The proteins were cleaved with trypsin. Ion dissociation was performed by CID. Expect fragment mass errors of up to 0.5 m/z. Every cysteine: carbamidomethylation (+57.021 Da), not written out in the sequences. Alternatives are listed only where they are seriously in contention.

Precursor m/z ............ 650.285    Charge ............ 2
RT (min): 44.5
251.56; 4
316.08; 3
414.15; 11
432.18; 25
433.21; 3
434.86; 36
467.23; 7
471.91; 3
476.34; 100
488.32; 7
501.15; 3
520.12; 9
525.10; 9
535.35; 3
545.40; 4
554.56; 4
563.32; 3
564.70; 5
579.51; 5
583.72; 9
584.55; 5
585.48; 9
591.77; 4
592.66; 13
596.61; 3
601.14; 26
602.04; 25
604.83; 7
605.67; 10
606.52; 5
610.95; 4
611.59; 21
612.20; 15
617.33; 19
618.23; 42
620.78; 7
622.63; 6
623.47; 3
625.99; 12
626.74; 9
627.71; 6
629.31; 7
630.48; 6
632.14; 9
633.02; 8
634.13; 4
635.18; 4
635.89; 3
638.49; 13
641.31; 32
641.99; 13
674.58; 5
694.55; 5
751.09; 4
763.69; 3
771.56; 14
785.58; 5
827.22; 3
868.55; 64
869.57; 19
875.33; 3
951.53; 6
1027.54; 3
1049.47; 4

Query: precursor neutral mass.
From (m/z − 1.00728) × 2 we get 1298.555 Da.

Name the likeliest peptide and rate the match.
YST[+79.9663]PPGEALER, probability 0.99

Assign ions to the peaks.
488.32 (y4) | 617.33 (y5 +E) | 771.56 (y7 +PG) | 868.55 (y8 +P) | 434.86 (y8^2) | 1049.47 (y9 +T[+79.9663]) | 432.18 (b3 +YST[+79.9663]) | 951.53 (y9-H3PO4) | 476.34 (y9-H3PO4^2) | 520.12 (y10-H3PO4^2) | 414.15 (b3-H2O) | 585.48 (b6-H3PO4) | 785.58 (b8-H3PO4) | 1027.54 (b10-H3PO4) | 501.15 (a4) | 641.31 (parent-H2O^2) | 433.21 (b3 M+1) | 869.57 (y8 M+1)

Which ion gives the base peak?
Ion: y9-H3PO4^2. m/z: 476.34. Corresponds to the last 9 residues (TPPGEALER), charge 2+ after loss of phosphoric acid.

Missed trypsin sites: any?
Count: 0.

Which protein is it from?
Isoform 3 of Titin (Ttn, A2ASS6-3), residues 4944 to 4954 (not unique: other genes encoding it, 1).

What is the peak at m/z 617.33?
At m/z 617.33 the ion is y5, which denotes the last 5 residues (EALER), charge 1+.